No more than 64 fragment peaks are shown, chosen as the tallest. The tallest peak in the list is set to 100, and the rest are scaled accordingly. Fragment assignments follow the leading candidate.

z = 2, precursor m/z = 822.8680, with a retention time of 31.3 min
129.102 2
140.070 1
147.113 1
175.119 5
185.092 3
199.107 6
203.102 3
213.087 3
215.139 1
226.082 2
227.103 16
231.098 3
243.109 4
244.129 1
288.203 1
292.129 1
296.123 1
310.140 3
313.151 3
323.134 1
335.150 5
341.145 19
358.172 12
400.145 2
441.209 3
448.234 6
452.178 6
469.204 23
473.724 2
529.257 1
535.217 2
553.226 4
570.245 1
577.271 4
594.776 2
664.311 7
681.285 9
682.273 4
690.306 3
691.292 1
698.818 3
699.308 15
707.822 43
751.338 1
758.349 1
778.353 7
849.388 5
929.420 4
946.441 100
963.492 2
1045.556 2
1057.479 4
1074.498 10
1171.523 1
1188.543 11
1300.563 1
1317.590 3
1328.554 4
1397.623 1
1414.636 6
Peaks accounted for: 946.441 y8 | 707.822 y12 2+ | 469.204 internal-PENQ | 341.145 internal-PEN | 227.103 internal-PE | 1188.543 y10 | 1074.498 y9 | 681.285 b6-H2O | 778.353 y6 | 664.311 y5 | 199.107 internal-TP | 448.234 y3 | 1414.636 y12 | 175.119 y1 | 335.150 y2 | 849.388 y7 | 243.109 internal-NQ | 682.273 b6-NH3 | 553.226 b5-H2O | 1057.479 y9-NH3 | 929.420 y8-NH3 | 577.271 y4 | 1317.590 y11 | 213.087 b2-H2O | 231.098 b2 | 698.818 y12-H2O 2+ | 310.140 b3-H2O | 203.102 a2 | 473.724 y8 2+ | 594.776 y10 2+ | 758.349 y13 2+ | 323.134 internal-PEN-H2O | 1300.563 y11-NH3 | 1171.523 y10-NH3 | 1397.623 y12-NH3
Candidate peptides:
* ETPENQPANSELC[Carbamidomethyl]R [0.99]
Mods: carbamidomethylation on C13 | Calculated monoisotopic mass: 1643.7209 Da | Mass error: +0.3 ppm | Matched intensity: 81% | Bonds covered: 13 of 13 | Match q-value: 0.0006 | Observed mass: 1643.721 Da

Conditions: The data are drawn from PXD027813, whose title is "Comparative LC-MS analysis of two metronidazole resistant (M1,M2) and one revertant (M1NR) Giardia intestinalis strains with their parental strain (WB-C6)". Material from Giardia lamblia ATCC 50803 was analysed. Sample details: material: trophozoite cells; medium: TYI-S-33; strain: WB-C6; genotype: parental, metronidazole sensitive. The proteins had been digested by trypsin. Mass spectrometer Q Exactive Plus, fragmentation HCD.